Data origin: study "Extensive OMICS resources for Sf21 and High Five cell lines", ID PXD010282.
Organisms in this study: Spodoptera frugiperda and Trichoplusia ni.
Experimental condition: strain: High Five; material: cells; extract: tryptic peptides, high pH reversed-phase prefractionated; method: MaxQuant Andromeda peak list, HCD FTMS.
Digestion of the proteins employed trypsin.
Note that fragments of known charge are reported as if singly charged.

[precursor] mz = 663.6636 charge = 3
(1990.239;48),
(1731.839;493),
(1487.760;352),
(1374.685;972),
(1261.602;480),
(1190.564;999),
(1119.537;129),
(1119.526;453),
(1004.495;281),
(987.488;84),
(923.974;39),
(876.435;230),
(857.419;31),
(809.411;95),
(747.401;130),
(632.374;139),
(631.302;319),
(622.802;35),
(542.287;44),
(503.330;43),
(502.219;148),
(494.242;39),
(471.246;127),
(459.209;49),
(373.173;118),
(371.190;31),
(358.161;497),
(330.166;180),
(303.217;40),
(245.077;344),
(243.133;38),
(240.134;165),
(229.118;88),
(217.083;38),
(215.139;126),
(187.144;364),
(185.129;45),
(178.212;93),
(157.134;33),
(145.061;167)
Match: [Carbamyl]-TIDEILAADQEDESLRK
Est. probability: 80%
Annotated peaks:
- 145.061: b1
- 157.134: int(LA-CO)
- 185.129: int(LA)
- 215.139: int(EI-CO)
- 217.083: int(ES)
- 229.118: int(ID)
- 240.134: b2-H2O
- 243.133: int(EI)
- 245.077: int(DE)
- 303.217: y2
- 330.166: int(ESL)
- 358.161: int(IDE)
- 371.190: int(LAAD)
- 373.173: b3
- 471.246: int(IDEI)
- 494.242: y8-NH3++
- 502.219: b4
- 503.330: y4
- 622.802: y11-NH3++
- 631.302: y11++
- 632.374: y5
- 747.401: y6
- 857.419: y15-H2O++
- 876.435: y7
- 987.488: y8-NH3
- 1004.495: y8
- 1119.526: y9
- 1190.564: y10
- 1261.602: y11
- 1374.685: y12
- 1487.760: y13
- 1731.839: y15